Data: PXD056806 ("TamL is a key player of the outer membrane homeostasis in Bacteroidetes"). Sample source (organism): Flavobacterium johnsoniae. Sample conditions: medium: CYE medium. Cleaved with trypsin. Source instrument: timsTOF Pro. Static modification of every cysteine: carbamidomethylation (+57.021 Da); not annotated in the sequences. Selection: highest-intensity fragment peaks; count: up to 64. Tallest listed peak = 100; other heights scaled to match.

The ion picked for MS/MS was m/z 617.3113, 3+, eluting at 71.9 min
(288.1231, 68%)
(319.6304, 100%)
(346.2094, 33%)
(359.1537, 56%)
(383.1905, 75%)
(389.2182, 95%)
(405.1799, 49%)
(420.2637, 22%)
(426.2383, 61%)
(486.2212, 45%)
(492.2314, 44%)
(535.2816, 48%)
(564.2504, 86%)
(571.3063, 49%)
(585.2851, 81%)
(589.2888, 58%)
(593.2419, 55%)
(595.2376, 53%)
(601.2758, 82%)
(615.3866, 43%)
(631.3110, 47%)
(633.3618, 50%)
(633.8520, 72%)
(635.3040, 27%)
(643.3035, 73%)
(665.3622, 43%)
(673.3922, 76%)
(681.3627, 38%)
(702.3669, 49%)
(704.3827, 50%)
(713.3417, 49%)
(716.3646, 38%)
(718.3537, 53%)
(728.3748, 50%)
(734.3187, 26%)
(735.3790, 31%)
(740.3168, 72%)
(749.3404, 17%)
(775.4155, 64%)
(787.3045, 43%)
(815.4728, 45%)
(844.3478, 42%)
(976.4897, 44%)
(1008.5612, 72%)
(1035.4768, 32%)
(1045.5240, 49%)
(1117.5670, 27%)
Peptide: ESAAIYVADDLINEQAK [0.99]
Modified residues: none
Chemical formula: C80H128N20O30
Theoretical neutral mass: 1848.9105 Da
Error: +0.8 ppm
Bond coverage: 8 of 16
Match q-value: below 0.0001
Fragment annotation: 288.1231: b3 | 346.2094: y3 | 359.1537: b4 | 589.2888: y5 | 635.3040: b6 | 702.3669: y6 | 716.3646: b7-H2O | 815.4728: y7 | 1035.4768: b10 | 1045.5240: y9